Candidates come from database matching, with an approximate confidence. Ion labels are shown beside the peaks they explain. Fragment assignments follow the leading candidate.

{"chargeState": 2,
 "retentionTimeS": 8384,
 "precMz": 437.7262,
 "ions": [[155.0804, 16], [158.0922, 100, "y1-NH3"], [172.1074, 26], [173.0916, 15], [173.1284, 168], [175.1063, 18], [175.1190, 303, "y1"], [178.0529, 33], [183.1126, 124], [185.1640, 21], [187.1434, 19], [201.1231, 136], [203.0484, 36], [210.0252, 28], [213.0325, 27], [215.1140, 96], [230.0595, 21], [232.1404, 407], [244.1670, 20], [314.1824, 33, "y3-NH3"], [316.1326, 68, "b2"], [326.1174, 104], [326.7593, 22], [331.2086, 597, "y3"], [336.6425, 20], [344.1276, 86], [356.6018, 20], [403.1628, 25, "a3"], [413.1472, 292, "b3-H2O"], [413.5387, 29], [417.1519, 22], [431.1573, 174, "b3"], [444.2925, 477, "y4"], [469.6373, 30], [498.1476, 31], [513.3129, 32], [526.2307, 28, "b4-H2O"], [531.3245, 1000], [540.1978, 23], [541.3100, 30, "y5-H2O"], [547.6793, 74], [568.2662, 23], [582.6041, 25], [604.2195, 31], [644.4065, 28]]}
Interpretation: WEDLGVR (prob. 0.80)

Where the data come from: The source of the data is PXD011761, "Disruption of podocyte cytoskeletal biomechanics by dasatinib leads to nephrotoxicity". The sample comes from Mus musculus. The sample: strain: conditionally immortalized mouse podocyte line; material: differentiated podocytes (cultured cells); treatment: dasatinib; dose: 2 µM; time: 1 h treatment; extract: phosphotyrosine immunoprecipitation, in-gel trypsin digest. Proteins were proteolysed with trypsin. Acquisition instrument: Q Exactive.